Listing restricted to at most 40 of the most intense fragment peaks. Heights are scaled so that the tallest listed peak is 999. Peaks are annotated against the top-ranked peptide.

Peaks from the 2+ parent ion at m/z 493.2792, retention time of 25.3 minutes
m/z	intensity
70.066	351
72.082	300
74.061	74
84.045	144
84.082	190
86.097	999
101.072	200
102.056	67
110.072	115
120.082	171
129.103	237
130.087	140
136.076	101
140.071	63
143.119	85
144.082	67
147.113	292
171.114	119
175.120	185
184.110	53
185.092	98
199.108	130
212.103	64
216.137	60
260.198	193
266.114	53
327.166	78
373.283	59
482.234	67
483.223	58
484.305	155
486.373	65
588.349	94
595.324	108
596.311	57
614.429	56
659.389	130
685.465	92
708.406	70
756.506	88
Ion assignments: y1 at 175.120; y5 at 588.349; y6 at 659.389; b2 at 199.108; b3 at 327.166; a2 at 171.114; immonium T at 74.061; immonium Q-17 at 84.045; immonium L/I at 86.097; immonium Q at 101.072
Ranked matches:
- (+27.99)-GLQATQLAR: 50%
Observed mass: 984.544 Da

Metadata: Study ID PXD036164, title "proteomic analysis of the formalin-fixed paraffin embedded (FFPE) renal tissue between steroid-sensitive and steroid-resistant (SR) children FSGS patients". Sample from Homo sapiens. Enzyme used for proteolysis: trypsin. Run on Q Exactive HF, fragmented with HCD.